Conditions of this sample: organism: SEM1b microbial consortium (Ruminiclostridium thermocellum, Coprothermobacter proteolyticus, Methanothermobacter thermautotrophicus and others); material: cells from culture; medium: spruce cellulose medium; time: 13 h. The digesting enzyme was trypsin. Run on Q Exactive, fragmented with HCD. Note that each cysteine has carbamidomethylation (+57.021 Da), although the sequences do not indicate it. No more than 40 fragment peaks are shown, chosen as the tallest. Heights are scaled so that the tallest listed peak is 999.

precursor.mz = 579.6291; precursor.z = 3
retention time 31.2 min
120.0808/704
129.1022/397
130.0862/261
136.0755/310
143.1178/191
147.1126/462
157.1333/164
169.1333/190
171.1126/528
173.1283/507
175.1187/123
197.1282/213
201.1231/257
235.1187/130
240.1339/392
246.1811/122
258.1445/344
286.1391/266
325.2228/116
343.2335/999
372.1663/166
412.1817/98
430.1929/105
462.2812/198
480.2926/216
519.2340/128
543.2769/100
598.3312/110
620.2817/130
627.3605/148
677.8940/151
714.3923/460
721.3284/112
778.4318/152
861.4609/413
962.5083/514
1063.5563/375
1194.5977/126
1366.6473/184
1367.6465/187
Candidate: IGSLGDMTTFSFHPVK
Certainty: almost certain
Formula: C79H121N19O23S | Theoretical neutral mass: 1735.8603 Da | Mass error: +2.9 ppm | Matched intensity: 86% | Bond coverage: 13 of 15 | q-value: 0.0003 | Protein: UDP-4-keto-6-deoxy-N-acetylglucosamine 4-aminotransferase (Cthe_2221, A3DHJ4)
Matched peaks:
* 120.0808 = immonium F
* 129.1022 = y1-H2O
* 130.0862 = y1-NH3
* 143.1178 = a2
* 147.1126 = y1
* 169.1333 = internal-PV-CO
* 171.1126 = b2
* 173.1283 = internal-SL-CO
* 197.1282 = internal-PV
* 201.1231 = internal-SL
* 235.1187 = internal-HP
* 240.1339 = b3-H2O
* 246.1811 = y2
* 258.1445 = b3
* 286.1391 = internal-LGD
* 325.2228 = y3-H2O
* 343.2335 = y3
* 372.1663 = internal-SFH
* 462.2812 = y4-H2O
* 480.2926 = y4
* 519.2340 = internal-FSFH
* 543.2769 = b6
* 627.3605 = y5
* 714.3923 = y6
* 861.4609 = y7
* 962.5083 = y8
* 1063.5563 = y9
* 1194.5977 = y10
* 1366.6473 = y12
* 1367.6465 = y12 isotope